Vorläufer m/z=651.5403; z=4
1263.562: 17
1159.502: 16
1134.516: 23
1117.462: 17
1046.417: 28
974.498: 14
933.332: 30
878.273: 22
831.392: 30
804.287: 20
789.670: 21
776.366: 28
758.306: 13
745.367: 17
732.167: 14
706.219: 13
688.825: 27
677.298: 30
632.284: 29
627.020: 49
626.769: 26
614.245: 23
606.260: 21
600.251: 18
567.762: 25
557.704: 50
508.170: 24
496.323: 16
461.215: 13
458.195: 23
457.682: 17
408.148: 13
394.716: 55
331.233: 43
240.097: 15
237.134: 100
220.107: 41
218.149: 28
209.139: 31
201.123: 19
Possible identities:
#1 VHKEC[Carbamidomethyl]C[Trioxidation]HGDLLEC[Carbamidomethyl]ADDRADLAK (doubtful)
Peak labels: 237.13 is b2; 394.72 is y7^2; 557.70 is b9^2; 627.02 is y21^4 13C; 331.23 is y3; 209.14 is a2; 831.39 is y15^2; 632.28 is y11^2; 218.15 is y2; 688.83 is y12^2; 626.77 is y21^4; 567.76 is y10^2; 458.20 is int ADDR; 614.25 is b10^2; 1134.52 is y10; 789.67 is y20^3; 201.12 is y2-17; 745.37 is y13^2; 1263.56 is y11; 758.31 is b19^3

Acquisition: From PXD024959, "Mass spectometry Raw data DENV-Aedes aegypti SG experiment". The study's record names Aedes aegypti and Dengue virus. Cleaved with trypsin.